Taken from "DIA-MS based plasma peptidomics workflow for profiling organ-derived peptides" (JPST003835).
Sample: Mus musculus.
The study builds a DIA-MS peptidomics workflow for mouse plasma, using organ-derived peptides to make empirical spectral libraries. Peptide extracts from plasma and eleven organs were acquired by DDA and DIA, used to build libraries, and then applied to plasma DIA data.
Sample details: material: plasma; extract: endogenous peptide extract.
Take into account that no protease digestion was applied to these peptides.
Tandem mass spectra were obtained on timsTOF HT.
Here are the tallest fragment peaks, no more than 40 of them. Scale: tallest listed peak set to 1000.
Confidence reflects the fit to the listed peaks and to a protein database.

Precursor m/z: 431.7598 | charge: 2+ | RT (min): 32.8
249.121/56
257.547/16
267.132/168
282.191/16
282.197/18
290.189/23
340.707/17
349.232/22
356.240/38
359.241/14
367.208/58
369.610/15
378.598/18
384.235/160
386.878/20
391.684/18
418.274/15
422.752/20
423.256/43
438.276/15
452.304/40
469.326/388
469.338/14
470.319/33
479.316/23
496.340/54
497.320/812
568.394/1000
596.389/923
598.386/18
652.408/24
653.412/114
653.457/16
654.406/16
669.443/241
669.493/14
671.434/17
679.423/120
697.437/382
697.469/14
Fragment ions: y2-H2O = 249.121, y2 = 267.132, b6-NH3²⁺ = 290.189, b7-NH3²⁺ = 340.707, a4 = 356.240, b4-NH3 = 367.208, b4 = 384.235, prec-H2O²⁺ = 422.752, a5 = 469.326, b5 = 497.320, a6 = 568.394, b6 = 596.389, a7 = 669.443, b7-H2O = 679.423, b7 = 697.437
Proposed peptide: RGIGIVTF, 99%
Mods: none | Molecular formula: C40H67N11O10 | Theoretical neutral mass: 861.5072 Da | Intensity explained: 88% | Backbone bonds with an ion: 4 of 7 | Residues whose order the peaks leave open: R1-G4